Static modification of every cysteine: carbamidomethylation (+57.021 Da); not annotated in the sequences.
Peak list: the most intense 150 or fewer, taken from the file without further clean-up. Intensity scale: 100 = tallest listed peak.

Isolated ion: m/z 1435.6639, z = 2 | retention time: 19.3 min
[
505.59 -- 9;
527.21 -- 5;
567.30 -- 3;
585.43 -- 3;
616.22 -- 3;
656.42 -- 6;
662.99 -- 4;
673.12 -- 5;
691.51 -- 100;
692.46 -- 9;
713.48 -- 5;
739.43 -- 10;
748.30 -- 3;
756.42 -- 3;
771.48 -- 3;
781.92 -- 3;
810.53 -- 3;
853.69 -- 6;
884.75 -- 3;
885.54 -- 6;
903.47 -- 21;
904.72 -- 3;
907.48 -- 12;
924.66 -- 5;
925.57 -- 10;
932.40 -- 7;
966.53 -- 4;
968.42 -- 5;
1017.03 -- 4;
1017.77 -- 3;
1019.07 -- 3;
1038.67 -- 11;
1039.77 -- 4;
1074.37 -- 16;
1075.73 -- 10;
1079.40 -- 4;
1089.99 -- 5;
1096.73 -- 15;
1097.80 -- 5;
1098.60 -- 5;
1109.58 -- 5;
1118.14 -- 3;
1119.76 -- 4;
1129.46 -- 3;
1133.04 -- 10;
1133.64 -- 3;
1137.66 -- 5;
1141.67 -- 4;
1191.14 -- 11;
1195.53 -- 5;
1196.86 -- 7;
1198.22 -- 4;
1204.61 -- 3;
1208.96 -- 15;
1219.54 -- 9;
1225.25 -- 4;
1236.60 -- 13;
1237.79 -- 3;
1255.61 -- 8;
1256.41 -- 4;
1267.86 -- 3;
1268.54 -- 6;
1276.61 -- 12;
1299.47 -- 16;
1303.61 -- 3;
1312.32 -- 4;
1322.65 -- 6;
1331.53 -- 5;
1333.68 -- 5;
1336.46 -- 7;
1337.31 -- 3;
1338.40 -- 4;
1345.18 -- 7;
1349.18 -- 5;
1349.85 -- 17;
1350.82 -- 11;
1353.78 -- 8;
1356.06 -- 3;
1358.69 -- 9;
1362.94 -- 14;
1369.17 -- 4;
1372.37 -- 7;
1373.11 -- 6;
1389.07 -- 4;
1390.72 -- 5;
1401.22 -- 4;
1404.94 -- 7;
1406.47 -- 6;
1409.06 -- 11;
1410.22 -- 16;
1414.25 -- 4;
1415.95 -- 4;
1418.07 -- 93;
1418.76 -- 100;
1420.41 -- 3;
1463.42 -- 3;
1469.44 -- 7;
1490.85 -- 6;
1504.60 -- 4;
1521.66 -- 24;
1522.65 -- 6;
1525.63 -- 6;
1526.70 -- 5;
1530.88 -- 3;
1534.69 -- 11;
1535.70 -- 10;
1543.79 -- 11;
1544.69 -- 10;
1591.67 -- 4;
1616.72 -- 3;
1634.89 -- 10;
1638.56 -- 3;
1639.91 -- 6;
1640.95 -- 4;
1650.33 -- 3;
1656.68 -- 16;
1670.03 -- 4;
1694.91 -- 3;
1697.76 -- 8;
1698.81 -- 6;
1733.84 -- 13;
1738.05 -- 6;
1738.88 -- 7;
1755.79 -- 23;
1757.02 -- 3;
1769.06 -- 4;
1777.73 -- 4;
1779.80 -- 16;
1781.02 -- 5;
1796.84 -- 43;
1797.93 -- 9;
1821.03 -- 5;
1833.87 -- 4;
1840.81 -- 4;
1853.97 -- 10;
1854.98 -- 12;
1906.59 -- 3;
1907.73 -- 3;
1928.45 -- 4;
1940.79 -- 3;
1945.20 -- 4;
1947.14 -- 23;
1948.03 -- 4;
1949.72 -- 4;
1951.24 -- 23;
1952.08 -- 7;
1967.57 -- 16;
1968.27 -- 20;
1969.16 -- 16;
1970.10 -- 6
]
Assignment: not identified
Measured neutral mass: 2869.313 Da

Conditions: This sample is of Homo sapiens origin. The sample: strain: HEK293T; material: Flag-immunopurified G6PD from cells; genotype: G6PD site-specific acetyl-lysine K403; extract: in-gel trypsin digest of G6PD band. The digesting enzyme was trypsin. Acquired on LTQ Orbitrap with CID. MS2 resolution: low (0.5 m/z tolerance).